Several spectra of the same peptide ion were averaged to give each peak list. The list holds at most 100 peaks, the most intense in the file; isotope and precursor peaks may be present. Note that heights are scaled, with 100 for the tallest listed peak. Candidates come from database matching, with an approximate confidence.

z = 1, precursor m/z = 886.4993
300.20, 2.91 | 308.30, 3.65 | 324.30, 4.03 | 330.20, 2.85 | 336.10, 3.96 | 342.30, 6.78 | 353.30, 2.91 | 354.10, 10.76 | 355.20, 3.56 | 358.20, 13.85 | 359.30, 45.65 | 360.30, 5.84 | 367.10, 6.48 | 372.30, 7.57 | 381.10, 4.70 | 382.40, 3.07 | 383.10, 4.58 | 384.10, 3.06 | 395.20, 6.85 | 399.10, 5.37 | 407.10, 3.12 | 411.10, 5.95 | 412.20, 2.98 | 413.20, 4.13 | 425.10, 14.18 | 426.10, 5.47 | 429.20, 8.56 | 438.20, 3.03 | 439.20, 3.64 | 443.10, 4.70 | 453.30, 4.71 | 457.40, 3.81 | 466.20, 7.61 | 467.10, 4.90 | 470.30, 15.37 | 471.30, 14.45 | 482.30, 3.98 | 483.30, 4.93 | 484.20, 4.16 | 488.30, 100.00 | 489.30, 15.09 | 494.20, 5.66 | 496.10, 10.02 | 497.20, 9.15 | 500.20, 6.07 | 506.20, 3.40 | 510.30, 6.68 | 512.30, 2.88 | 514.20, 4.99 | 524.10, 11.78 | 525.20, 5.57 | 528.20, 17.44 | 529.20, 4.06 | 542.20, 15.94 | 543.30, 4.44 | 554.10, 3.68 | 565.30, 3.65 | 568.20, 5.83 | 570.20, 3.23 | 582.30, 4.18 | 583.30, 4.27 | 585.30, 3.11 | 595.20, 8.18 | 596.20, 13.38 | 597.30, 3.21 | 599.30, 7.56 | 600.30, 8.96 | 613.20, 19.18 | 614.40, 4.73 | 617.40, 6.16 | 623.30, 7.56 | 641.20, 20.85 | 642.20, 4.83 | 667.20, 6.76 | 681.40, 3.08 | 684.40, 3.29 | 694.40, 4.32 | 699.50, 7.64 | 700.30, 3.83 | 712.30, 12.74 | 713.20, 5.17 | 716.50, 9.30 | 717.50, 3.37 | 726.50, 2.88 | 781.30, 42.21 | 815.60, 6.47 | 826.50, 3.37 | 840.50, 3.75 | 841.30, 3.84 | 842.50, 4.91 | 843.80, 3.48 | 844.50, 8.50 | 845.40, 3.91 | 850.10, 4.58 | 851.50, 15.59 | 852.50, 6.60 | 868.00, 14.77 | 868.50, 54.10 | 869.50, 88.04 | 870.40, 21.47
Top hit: AVVEELAR (confidence 99%)
Molecular formula: C38H67N11O13
Calculated mass: 885.4920 Da
Explained intensity: 41%
Protein: Phosphoenolpyruvate synthase (ppsA, P23538)
Organism: Escherichia coli
Peak annotations: 359.30 is y3, 360.30 is y3 isotope, 470.30 is y4-H2O, 488.30 is y4, 489.30 is y4 isotope, 528.20 is b5, 529.20 is b5 isotope, 641.20 is b6, 642.20 is b6 isotope, 712.30 is b7, 713.20 is b7 isotope, 716.50 is y6, 717.50 is y6 isotope, 868.50 is precursor-H2O, 869.50 is precursor-NH3

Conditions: The biological source of the sample is Escherichia coli. Precursor fragmentation: CID. MS2 resolution: low (0.5 m/z tolerance).